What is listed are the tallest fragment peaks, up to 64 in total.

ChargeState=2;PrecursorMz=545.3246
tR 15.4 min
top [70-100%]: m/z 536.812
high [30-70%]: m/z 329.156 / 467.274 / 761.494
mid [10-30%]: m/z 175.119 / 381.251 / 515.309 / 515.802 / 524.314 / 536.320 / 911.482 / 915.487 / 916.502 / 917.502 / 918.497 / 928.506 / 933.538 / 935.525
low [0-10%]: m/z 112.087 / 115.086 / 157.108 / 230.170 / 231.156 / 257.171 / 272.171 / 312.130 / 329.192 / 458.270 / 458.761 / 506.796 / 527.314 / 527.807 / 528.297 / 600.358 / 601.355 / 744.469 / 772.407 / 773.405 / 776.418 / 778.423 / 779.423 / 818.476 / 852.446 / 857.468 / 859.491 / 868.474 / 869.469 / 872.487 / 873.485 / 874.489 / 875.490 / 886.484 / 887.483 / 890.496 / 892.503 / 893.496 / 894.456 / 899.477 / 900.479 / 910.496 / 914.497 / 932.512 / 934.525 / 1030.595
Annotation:
* 175.119 = y1+
* 272.171 = y2+
* 329.192 = y3+
* 761.494 = y4+
* 381.251 = y4++
* 933.538 = y6+
* 467.274 = y6++
* 329.156 = b3+
* 818.476 = b5+
* 458.270 = b6++
* 157.108 = y1-H2O+
* 744.469 = y4-NH3+
* 859.491 = y5-NH3+
* 458.761 = y6-NH3++
* 312.130 = b3-NH3+
* 536.320 = precursor-H2O++
* 536.812 = precursor-NH3++
* 112.087 = Imm-R-NH3
Likeliest peptide: RGDK[+304.2071]GPR
Est. probability: 95%
Could also be: none close
Elemental formula: C39[13C]7H81N15[15N]2O13; Matched intensity: 52%; Backbone bonds with an ion: 5 of 6; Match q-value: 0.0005; Protein match: Collagen alpha-3(VI) chain (COL6A3, P12111); Protein positions: 2136-2142; Taxon: Homo sapiens; Measured neutral mass: 1088.635 Da

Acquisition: The sample comes from Homo sapiens. The protease used was trypsin. MS2 spectra: HCD, acquired on Orbitrap Exploris 480.